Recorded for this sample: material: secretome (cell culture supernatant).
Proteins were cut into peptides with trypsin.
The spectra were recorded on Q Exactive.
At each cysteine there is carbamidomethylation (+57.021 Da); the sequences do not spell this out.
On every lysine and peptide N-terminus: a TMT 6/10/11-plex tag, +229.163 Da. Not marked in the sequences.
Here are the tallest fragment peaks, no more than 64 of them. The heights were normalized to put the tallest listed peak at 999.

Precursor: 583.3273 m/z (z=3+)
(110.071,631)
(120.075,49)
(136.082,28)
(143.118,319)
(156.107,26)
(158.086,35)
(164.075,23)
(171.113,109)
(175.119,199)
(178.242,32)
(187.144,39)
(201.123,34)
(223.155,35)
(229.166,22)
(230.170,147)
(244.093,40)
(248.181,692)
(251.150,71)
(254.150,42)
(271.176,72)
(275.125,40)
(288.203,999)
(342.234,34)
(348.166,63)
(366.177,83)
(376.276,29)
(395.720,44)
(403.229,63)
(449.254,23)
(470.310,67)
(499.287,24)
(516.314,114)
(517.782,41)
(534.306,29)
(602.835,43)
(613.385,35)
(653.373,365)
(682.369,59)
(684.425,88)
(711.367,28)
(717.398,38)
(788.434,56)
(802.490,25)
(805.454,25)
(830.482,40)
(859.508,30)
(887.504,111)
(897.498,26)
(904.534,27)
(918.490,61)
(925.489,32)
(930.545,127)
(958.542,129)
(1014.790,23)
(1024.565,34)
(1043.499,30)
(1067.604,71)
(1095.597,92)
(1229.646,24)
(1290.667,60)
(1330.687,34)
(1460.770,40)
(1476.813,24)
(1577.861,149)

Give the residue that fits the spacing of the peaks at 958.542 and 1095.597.
A residue mass of 137.059, that of histidine (H), matches the observed gap of 137.055.

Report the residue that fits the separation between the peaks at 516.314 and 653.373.
It works out to 137.059, which fits histidine (H) (residue mass 137.059).

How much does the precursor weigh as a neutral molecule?
1746.960 Da [(m/z − 1.00728) × 3].

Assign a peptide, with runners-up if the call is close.
AVTISEGAHHLDLR [0.99]

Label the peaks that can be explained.
- 110.071: imm H
- 175.119: y1
- 201.123: int(VT)
- 223.155: int(HL-CO)
- 230.170: cleaved tag
- 251.150: int(HL)
- 271.176: y2-NH3
- 275.125: int(HH)
- 288.203: y2
- 366.177: int(HLD)
- 395.720: y6++
- 403.229: y3
- 499.287: y4-NH3
- 516.314: y4
- 653.373: y5
- 802.490: a6
- 830.482: b6
- 859.508: a7
- 887.504: b7
- 918.490: y8
- 930.545: a8
- 958.542: b8
- 1067.604: a9
- 1095.597: b9
- 1229.646: y11-H2O
- 1330.687: y12-H2O
- 1460.770: b12

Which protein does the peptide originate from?
Lysosomal Pro-X carboxypeptidase (PRCP, P42785), residues 447 to 460.

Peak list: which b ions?
b6, b7, b8, b9 and b12.